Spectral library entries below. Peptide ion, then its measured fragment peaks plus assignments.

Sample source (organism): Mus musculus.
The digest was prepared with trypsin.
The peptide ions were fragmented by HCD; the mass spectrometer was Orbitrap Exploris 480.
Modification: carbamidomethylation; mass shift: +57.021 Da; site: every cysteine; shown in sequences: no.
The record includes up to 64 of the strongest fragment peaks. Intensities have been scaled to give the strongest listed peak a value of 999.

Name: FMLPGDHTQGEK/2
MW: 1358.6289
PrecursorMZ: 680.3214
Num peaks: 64
110.07 32 imm(H)
116.62 17
120.08 44 imm(F)
126.05 17
129.10 52 y1-H2O
130.09 24 y1-NH3
136.08 34
141.10 25
147.11 54 y1
155.08 38
169.10 19
169.13 26
175.12 58
185.13 15
197.13 16
198.09 57
199.18 29
201.12 19
203.12 86
227.18 18
251.12 230 a2
252.13 42
256.16 39
278.15 33
279.12 154 b2
294.18 18
313.15 20
323.21 40
333.18 15 y3
341.22 15
350.19 30
351.20 36
375.24 21
403.23 19
420.26 20
425.22 26
448.25 51
473.28 37
475.72 24 y9-H2O^2
480.27 22
484.72 162 y9^2
496.26 21
525.29 191
530.28 20
541.27 22 y10^2
562.28 33 y5
565.35 34
573.82 999
636.26 19
663.36 21
682.35 16
699.38 308
822.34 30
831.45 36
871.39 46 y8
895.50 123
950.43 40 y9-H2O
952.52 125
968.44 242 y9
1032.54 15
1049.57 420
1068.46 19
1081.53 32 y10
1146.62 44
Confidence in the match: 99%